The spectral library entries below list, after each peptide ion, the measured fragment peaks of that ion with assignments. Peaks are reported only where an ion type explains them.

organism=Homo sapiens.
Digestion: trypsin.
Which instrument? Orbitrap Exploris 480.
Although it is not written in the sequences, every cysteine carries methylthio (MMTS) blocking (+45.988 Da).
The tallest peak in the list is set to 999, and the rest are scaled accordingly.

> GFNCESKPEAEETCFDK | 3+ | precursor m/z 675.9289
120.081 : 548 (imm(F))
129.101 : 493 (y1-H2O)
147.112 : 68 (y1)
177.102 : 847 (a2)
205.097 : 177 (b2)
227.103 : 30 (PE internal)
236.053 : 56 (NC-CO internal)
262.142 : 64 (y2)
264.048 : 73 (NC internal)
279.048 : 34 (CE internal)
319.139 : 65 (b3)
409.211 : 73 (y3)
480.122 : 39 (NCES internal)
558.199 : 52 (y4)
607.737 : 160 (y10²⁺)
659.250 : 141 (y5)
715.307 : 151 (y12²⁺)
770.828 : 87 (y13-H2O²⁺)
779.826 : 77 (y13²⁺)
788.288 : 127 (y6)
854.323 : 149 (y14²⁺)
902.837 : 165 (y15-NH3²⁺)
911.349 : 247 (y15²⁺)
988.382 : 145 (y8)
1117.426 : 70 (y9)
1214.468 : 999 (y10)
Certainty: 0.99